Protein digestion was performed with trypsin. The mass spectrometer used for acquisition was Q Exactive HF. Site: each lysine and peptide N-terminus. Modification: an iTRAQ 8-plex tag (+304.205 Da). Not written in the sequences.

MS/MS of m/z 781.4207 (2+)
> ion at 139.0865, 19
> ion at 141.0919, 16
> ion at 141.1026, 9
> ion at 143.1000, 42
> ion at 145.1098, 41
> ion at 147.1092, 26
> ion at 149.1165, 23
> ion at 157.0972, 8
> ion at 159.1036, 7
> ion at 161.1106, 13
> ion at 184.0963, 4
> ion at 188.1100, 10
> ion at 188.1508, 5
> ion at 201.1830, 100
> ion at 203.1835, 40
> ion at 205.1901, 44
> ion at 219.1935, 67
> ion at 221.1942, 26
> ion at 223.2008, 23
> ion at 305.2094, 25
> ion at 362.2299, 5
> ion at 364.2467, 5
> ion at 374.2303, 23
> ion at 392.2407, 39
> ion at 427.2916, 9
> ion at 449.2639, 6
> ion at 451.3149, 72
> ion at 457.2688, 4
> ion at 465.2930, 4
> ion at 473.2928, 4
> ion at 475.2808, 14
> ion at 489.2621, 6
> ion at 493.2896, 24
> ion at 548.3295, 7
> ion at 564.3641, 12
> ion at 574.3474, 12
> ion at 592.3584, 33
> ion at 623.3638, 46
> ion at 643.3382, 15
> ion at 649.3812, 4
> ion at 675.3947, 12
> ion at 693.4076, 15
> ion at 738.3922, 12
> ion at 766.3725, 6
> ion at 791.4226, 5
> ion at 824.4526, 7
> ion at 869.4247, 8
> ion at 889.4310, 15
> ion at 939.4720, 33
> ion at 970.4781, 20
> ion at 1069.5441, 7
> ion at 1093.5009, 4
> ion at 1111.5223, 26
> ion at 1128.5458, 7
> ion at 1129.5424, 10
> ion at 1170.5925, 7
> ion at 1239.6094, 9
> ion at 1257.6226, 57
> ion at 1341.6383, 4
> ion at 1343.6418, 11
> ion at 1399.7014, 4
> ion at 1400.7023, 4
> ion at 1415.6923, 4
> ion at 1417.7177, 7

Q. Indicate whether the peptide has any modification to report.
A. No, there is none to report.

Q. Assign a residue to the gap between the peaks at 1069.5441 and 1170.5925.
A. Subtraction gives 101.0484, which matches the residue mass of threonine (T) (101.0477).

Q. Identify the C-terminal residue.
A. Lysine, written K.

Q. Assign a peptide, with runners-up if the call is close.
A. STVTMDGDK
ID confidence: near certain
Other contenders: none

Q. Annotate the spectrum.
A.
y1 451.3149
y3 623.3638
b1 392.2407
b6 939.4720
b3 592.3584
b8 1111.5223
tag ion 305.2094
b2 493.2896
y6 970.4781
b4 693.4076
b2-H2O 475.2808
y4 738.3922
a3 564.3641
b3-H2O 574.3474
b4-H2O 675.3947
y5 869.4247
y8 1170.5925
b5 824.4526
y2-H2O 548.3295
y7 1069.5441
a1 364.2467
a2 465.2930
b8-H2O 1093.5009